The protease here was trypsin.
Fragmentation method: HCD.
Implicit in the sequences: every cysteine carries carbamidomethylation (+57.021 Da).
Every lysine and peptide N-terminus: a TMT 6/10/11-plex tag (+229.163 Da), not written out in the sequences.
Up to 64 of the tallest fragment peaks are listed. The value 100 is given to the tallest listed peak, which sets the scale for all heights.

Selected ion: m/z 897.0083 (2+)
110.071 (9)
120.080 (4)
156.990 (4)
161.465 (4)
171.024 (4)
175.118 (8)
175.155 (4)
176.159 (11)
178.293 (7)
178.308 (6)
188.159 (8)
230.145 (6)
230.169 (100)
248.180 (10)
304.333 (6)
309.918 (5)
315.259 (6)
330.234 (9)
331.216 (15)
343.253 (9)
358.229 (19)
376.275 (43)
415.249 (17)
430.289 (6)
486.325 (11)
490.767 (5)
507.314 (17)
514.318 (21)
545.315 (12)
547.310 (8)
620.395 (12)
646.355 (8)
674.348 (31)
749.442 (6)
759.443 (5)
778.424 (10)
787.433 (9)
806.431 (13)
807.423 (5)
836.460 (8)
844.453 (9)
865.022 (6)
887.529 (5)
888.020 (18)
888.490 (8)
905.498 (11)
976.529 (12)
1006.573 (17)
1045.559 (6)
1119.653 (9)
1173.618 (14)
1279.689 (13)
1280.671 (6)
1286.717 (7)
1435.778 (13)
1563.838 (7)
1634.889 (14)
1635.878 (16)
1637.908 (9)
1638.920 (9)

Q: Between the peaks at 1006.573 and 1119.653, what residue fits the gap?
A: Here the gap is 113.080, a match for leucine or isoleucine (L/I) with its residue mass of 113.084.

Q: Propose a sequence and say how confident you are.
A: QGVCIGLSEIMK
Match probability: 99%

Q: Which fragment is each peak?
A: 230.169 is whole tag, 376.275 is y1, 674.348 is b4, 514.318 is b3, 358.229 is b1, 507.314 is y2, 415.249 is b2, 1006.573 is y7, 1173.618 is b9, 1435.778 is y11, 1279.689 is y9, 620.395 is y3, 486.325 is a3, 1119.653 is y8, 330.234 is a1, 787.433 is b5, 844.453 is b6, 888.490 is prec-17^2, 646.355 is a4, 749.442 is y4